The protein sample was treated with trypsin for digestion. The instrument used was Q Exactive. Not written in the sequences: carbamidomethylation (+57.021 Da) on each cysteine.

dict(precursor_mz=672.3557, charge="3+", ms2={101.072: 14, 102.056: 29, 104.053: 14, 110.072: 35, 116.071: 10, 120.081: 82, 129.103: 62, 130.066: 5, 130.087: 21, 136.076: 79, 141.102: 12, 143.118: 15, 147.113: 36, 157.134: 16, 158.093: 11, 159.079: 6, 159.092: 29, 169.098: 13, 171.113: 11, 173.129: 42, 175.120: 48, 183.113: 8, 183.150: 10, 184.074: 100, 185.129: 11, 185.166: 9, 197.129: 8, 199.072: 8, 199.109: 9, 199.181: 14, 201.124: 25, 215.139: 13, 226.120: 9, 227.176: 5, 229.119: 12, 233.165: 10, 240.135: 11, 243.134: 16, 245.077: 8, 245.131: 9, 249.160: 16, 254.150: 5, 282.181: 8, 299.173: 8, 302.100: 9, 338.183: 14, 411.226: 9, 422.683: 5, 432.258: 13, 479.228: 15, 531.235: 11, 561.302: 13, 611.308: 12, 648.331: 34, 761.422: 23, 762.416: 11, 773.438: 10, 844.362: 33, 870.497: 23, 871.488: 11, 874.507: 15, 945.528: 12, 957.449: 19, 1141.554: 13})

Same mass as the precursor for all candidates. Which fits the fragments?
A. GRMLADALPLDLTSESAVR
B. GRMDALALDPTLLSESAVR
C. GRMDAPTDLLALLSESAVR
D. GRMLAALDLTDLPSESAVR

Answer: C

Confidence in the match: very high
Fragment ions: Imm-E 102.056; Imm-M 104.053; y1-NH3 158.093; y1 175.120; b8^2 422.683; y4 432.258; b9^2 479.228; b5 531.235; y5 561.302; y6 648.331; y7 761.422; b8 844.362; y8 874.507; y9 945.528; b9 957.449; b11 1141.554